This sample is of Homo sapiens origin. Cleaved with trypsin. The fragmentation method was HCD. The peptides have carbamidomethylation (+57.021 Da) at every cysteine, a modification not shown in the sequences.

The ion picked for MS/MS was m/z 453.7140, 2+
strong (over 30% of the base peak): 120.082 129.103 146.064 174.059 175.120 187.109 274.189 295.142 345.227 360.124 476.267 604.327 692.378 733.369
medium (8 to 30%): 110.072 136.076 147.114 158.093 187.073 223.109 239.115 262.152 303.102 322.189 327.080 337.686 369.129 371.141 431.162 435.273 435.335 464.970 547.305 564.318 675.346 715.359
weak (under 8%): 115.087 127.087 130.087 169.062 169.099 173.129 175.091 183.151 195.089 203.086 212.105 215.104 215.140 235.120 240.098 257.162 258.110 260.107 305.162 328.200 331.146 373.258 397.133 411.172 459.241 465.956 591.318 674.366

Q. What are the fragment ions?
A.
y1: 175.120
y2: 274.189
y3: 345.227
y4: 476.267
y5: 547.305
y6: 604.327
y7: 733.369
b1: 174.059
b2: 303.102
b3: 360.124
b4: 431.162
y1-17: 158.093
y2-17: 257.162
y3-17: 328.200
y4-17: 459.241
y7-18: 715.359
a1: 146.064
EG-18 internal: 169.062
AM-28 internal: 175.091
EG internal: 187.073
AM internal: 203.086
EGA-18 internal: 240.098
EGA internal: 258.110
GAM internal: 260.107
GAMA internal: 331.146

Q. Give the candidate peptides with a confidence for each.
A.
* [Acetyl]-MEGAMAVR: secure, 99%

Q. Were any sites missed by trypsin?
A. Zero.